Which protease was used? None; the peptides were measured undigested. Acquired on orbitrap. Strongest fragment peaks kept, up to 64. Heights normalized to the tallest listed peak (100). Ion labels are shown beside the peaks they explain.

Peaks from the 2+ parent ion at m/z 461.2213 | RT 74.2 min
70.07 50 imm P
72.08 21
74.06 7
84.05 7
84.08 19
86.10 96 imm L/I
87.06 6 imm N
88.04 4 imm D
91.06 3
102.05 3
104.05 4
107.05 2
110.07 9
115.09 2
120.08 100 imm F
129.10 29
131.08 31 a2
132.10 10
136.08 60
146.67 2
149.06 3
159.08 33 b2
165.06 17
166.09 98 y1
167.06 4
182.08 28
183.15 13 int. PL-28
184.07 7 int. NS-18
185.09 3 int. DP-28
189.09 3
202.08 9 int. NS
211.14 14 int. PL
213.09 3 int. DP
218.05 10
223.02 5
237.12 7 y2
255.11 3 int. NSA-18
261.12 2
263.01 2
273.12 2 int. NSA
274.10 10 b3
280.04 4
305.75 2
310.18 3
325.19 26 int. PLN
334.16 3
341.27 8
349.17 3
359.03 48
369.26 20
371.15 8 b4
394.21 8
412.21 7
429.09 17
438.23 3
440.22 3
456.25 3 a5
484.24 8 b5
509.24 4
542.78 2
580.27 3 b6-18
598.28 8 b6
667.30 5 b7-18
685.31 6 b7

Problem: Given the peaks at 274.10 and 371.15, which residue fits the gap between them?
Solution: It works out to 97.05, which fits proline (P) (residue mass 97.05).

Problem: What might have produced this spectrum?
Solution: SADPLNSAF [0.99]

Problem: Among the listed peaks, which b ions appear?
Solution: b2, b3, b4, b5, b6 and b7.

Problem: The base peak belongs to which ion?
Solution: It is imm F at m/z 120.08: the immonium ion of phenylalanine.